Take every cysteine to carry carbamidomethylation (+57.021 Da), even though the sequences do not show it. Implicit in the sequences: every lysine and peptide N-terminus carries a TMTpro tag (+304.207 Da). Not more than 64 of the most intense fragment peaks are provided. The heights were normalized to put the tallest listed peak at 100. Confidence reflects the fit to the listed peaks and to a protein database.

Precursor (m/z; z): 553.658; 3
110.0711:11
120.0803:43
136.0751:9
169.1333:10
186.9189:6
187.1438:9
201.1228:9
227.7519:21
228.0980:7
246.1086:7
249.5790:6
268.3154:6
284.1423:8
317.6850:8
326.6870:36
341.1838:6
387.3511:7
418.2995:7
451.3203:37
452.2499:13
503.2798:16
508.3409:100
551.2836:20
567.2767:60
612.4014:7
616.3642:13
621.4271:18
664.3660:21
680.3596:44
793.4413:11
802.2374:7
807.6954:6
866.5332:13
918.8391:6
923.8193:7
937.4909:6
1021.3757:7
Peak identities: {"y1 +K": 451.3203, "y2 +G": 508.3409, "y3 +L": 621.4271, "y6 +SGT": 866.5332, "b1 +M[Oxidation]": 452.2499, "b2 +D": 567.2767, "b3 +I": 680.3596, "b4 +I": 793.4413, "b6 +SG": 937.4909, "b2-CH4SO": 503.2798, "b3-CH4SO": 616.3642, "internal IS": 201.1228, "internal SGT-H2O": 228.0980, "internal SGT": 246.1086}
Sequences that fit:
- M[Oxidation]DIISGTLGK (almost certain, 99%)
Modified residues: oxidation on M1
Molecular formula: C60[13C]14H129N13[15N]4O22S
Intensity explained: 56%
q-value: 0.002
Protein match: 5-aminolevulinate synthase, non-specific, mitochondrial (ALAS1, P13196)
Location: 436-445
Taxon: Homo sapiens
Neutral mass: 1657.952 Da
Residues the ladder does not order: S5-G6

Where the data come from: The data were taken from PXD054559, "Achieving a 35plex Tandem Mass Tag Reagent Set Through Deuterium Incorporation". The sample was obtained from Homo sapiens. Sample details: material: cells. The proteins were cleaved with trypsin. Fragmentation method: HCD.